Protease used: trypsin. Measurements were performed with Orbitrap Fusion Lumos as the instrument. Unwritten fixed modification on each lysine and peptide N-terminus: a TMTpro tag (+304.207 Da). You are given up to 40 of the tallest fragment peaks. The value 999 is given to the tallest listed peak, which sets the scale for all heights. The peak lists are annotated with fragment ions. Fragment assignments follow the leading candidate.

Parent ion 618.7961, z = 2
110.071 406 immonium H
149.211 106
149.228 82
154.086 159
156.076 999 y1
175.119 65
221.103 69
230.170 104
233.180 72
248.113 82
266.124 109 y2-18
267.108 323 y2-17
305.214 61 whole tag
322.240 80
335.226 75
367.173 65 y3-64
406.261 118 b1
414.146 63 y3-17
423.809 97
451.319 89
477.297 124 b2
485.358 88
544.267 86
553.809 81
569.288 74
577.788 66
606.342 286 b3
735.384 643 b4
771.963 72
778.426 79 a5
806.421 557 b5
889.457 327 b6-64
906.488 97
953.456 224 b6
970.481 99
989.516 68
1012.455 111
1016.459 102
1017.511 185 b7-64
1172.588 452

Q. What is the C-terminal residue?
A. Histidine (H).

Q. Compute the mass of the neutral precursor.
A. 1235.578 Da. Working: subtract the proton mass 1.00728 from the m/z, then multiply by 2.

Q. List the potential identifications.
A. TAEEAM[+15.9949]QH
Chance of being right: 99%